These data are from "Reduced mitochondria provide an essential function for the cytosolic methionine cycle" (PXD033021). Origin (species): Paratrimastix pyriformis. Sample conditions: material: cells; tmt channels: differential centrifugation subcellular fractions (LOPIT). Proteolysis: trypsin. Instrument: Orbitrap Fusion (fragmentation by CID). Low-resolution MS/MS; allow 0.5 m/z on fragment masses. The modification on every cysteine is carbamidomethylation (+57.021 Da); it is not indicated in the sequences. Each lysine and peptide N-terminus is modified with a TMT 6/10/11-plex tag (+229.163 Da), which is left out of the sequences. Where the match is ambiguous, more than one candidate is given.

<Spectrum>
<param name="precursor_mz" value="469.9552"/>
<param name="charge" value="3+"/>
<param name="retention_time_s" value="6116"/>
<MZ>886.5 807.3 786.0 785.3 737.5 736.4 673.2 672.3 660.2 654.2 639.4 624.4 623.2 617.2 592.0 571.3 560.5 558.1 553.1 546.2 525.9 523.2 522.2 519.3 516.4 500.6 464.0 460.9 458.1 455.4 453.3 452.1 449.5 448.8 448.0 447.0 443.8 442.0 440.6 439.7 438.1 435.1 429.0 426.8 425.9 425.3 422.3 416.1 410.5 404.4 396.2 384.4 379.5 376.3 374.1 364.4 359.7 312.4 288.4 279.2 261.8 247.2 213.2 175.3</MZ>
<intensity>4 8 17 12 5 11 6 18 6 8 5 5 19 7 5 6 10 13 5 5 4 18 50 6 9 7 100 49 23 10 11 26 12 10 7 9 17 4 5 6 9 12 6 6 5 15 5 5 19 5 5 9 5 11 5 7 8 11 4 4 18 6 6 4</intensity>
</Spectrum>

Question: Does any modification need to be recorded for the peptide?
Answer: No, none.

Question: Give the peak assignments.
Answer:
y3 +HLR 425.3
y4 +P 522.2
y4(2+) 261.8
y5 +T 623.2
y5(2+) 312.4
y6 +L 736.4
b2 +LD 458.1
b3 +L 571.3
b4 +T 672.3
b5 +L 785.3
b6 +T 886.5
b6(2+) 443.8
b9(2+) +PHL 617.2
b5-H2O(2+) 384.4
parent-H2O(3+) 464.0
y4 isotope 523.2
y5 isotope 624.4
b4 isotope 673.2
y6 isotope 737.5

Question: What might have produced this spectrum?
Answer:
#1 LDLTLTPHLR | confident

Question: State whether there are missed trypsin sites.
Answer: No site was missed.

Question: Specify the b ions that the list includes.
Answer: b2, b3, b4, b5, b6 and b9.

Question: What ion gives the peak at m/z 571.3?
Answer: That's b3 at m/z 571.3, in other words the first 3 residues (LDL), charge 1+.